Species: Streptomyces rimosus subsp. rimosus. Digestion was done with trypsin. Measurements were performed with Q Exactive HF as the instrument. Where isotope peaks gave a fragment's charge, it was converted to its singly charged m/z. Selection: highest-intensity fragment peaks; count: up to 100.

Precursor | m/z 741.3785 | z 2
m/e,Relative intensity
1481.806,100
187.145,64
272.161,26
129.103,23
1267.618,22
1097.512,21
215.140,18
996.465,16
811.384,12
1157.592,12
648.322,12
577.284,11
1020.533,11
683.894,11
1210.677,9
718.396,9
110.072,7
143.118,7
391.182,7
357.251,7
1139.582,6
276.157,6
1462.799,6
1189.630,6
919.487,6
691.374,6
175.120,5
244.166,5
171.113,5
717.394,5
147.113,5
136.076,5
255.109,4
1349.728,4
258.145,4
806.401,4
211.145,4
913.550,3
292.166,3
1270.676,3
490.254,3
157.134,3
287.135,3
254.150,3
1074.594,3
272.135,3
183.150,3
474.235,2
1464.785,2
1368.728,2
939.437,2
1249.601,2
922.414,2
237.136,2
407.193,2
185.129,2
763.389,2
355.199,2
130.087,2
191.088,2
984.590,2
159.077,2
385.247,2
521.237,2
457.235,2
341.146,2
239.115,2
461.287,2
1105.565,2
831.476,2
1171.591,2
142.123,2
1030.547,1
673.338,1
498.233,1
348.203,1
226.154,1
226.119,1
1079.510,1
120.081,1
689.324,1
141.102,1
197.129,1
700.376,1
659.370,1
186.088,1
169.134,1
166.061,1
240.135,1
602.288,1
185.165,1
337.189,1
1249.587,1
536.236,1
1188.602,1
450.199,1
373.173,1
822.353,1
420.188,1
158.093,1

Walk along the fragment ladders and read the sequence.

The precursor's neutral mass is 1480.742 Da, given m/z 741.3785 and charge 2+.

y ladder, read from the C-terminal end, beginning with water plus a proton (19.018):
y1 147.113: +128.095 = K
y2 276.157: +129.044 = E
y3 391.182: +115.025 = D
y4 490.254: +99.072 = V
y5 577.284: +87.030 = S
y6 648.322: +71.038 = A
y7 811.384: +163.062 = Y
y8 939.437: +128.053 = Q
y9 996.465: +57.028 = G
y10 1097.512: +101.047 = T
y12 1267.618: +170.106 = maybe A + V, or G + L/I; order not shown
From the last y ion to the whole peptide (MH+): 214.13 = maybe L/I + T; order not shown

Here is the b series, read from the N-terminus and starting from a proton (1.007):
b2 215.140: +214.133 = maybe L/I + T; order not shown
b3 272.161: +57.021 = G
b4 385.247: +113.086 = L/I

What the steps support is [214.133 Da]GLTGQYASVDEK; they leave the rest open. L is written for L/I.

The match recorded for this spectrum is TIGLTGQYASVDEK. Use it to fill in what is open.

- TI: calculated 214.132, observed 214.133
Its calculated mass is 1480.741 Da, and the precursor gives 1480.742.

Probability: 99%
Matched peaks:
129.103: y1-H2O+
130.087: y1-NH3+
136.076: Y immonium
143.118: internal-IG-CO
147.113: y1+
158.093: internal-GQ-CO
159.077: internal-TG
171.113: internal-IG
186.088: internal-GQ
187.145: a2+
197.129: b2-H2O+
215.140: b2+
244.166: a3+
254.150: b3-H2O+
258.145: y2-H2O+
272.161: b3+
276.157: y2+
287.135: internal-TGQ
357.251: a4+
373.173: y3-H2O+
385.247: b4+
391.182: y3+
420.188: internal-GQYA
450.199: internal-TGQY
490.254: y4+
577.284: y5+
648.322: y6+
811.384: y7+
922.414: y8-NH3+
939.437: y8+
996.465: y9+
1079.510: y10-H2O+
1097.512: y10+
1188.602: b12-H2O+
1249.601: y12-H2O+
1267.618: y12+